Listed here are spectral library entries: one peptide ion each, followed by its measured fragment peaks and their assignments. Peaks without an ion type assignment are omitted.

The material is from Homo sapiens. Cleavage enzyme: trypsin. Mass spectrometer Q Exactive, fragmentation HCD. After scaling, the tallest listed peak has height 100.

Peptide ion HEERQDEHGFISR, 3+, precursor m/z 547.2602
    158.09=12 = y1-NH3
    175.12=59 = y1
    239.11=21 = a2
    245.12=13 = y2-NH3
    249.10=17 = b2-H2O
    262.15=14 = y2
    267.11=41 = b2
    276.63=8 = b4++
    340.66=8 = b5++
    358.70=34 = y6++
    375.24=11 = y3
    398.17=100 = b6++
    414.21=10 = y7-H2O++
    423.21=9 = y7++
    462.69=16 = b7++
    522.30=19 = y4
    529.24=17 = ERQD internal
    531.22=10 = b8++
    541.26=16 = precursor-H2O+++
    541.58=23 = precursor-NH3+++
    559.73=14 = b9++
    579.32=73 = y5
    633.27=12 = b10++
    687.33=25 = y11++
    687.83=32 = y11++ isotope
    716.38=30 = y6
    742.85=14 = y12-H2O++
    751.85=50 = y12++
    795.33=18 = b6
    827.41=7 = y7-H2O
    845.43=71 = y7
    924.38=14 = b7
Conf.: confident, 99%